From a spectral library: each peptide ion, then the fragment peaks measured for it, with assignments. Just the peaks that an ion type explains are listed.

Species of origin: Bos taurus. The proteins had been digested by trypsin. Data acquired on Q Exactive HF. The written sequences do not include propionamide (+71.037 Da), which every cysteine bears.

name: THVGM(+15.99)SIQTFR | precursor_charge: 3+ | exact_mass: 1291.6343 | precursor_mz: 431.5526
n & mz & abundance & Annotation \\
1 & 101.0713 & 107 & imm. Q \\
2 & 120.0811 & 89 & imm. F \\
3 & 175.1191 & 210 & y1 \\
4 & 239.1142 & 198 & b2 \\
5 & 267.1449 & 57 & y4-18^2+ \\
6 & 271.6232 & 76 & b5^2+ \\
7 & 305.1612 & 63 & y2-17 \\
8 & 306.1330 & 69 & b6-18^2+ \\
9 & 315.1402 & 50 & b6^2+ \\
10 & 322.1869 & 66 & y2 \\
11 & 338.1818 & 140 & b3 \\
12 & 395.2036 & 110 & b4 \\
13 & 423.2357 & 272 & y3 \\
14 & 533.2849 & 212 & y4-18 \\
15 & 534.2686 & 253 & y4-17 \\
16 & 542.2380 & 222 & b5 \\
17 & 551.2935 & 999 & y4 \\
18 & 611.2603 & 265 & b6-18 \\
19 & 629.2721 & 307 & b6 \\
Probability: 99%

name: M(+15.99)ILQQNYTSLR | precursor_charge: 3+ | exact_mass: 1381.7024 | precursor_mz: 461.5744
n & mz & abundance & Annotation \\
1 & 101.0716 & 121 & imm. Q \\
2 & 136.0758 & 999 & imm. Y \\
3 & 175.1191 & 241 & y1 \\
4 & 233.1316 & 238 & a2 \\
5 & 261.1274 & 213 & b2 \\
6 & 288.2039 & 66 & y2 \\
7 & 374.2116 & 183 & b3 \\
8 & 375.2357 & 398 & y3 \\
9 & 476.2828 & 505 & y4 \\
10 & 502.2688 & 75 & b4 \\
11 & 639.3463 & 169 & y5 \\
12 & 726.3683 & 81 & b6-18 \\
13 & 736.3567 & 84 & y6-17 \\
14 & 753.3909 & 69 & y6 \\
Probability: 99%